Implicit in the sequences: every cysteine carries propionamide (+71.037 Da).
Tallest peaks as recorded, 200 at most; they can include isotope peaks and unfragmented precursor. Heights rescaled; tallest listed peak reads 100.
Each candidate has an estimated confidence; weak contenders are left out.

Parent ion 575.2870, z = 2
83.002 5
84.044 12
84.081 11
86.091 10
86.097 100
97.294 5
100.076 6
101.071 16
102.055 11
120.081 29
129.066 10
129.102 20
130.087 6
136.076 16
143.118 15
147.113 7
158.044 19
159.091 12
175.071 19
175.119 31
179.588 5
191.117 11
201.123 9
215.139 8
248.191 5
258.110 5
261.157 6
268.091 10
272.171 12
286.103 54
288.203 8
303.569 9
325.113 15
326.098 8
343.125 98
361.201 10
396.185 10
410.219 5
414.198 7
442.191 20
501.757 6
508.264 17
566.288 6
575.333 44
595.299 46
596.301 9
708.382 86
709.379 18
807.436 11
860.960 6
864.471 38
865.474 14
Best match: [+42.0106]-GDAGREAYLR, probability 0.40
Ions assigned:
- y(1)+, 175.119
- y(2)+, 288.203
- y(7)+, 864.471
- b(3)+, 286.103
- b(4)+, 343.125
- b(3)-H2O+, 268.091
- b(4)-H2O+, 325.113
- a(3)+, 258.110
- internal AG-CO, 101.071
- internal AG, 129.066
- immonium E-H2O, 84.044
- immonium L/I, 86.097
- immonium E, 102.055
- immonium Y, 136.076
- y(7)+ iso1, 865.474

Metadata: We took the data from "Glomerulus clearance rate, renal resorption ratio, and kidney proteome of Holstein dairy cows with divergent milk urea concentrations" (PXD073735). Sample origin: Bos taurus. Sample details: strain: German Holstein; material: kidney cortex and medulla; medium: total mixed ration, 15% crude protein. The protease here was trypsin. The instrument used was Q Exactive HF.